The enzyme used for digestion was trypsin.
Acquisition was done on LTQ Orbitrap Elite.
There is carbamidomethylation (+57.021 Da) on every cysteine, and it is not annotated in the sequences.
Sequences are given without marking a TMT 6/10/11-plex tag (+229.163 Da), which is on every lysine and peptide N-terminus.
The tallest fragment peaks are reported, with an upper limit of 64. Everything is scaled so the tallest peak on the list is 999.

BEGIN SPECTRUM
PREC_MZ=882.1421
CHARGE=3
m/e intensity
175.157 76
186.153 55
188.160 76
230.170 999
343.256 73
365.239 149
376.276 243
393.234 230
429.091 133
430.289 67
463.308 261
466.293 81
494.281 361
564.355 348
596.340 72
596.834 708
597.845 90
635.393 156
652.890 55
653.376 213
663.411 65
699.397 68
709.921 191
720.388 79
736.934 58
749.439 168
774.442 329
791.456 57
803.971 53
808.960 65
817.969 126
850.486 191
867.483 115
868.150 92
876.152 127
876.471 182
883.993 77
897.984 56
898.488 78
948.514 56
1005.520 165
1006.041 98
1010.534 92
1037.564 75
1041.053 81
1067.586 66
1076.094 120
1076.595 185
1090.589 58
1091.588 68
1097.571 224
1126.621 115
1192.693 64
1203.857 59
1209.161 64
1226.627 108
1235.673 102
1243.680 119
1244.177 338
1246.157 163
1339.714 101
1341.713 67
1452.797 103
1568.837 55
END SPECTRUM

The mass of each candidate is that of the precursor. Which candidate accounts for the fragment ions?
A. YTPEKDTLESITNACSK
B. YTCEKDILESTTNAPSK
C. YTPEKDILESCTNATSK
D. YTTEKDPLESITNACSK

YTPEKDILESCTNATSK, candidate C.

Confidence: 0.99
Peak labels: intact tag at 230.170 | a1+ at 365.239 | y1+ at 376.276 | b1+ at 393.234 | y2+ at 463.308 | a2+ at 466.293 | b2+ at 494.281 | y3+ at 564.355 | b6++ at 596.834 | y4+ at 635.393 | b7++ at 653.376 | b8++ at 709.921 | b4+ at 720.388 | y5+ at 749.439 | b9++ at 774.442 | b10-H2O++ at 808.960 | b10++ at 817.969 | y6+ at 850.486 | parent-H2O+++ at 876.152 | parent-NH3+++ at 876.471 | b11++ at 897.984 | b11++ isotope at 898.488 | b13++ at 1005.520 | b14++ at 1041.053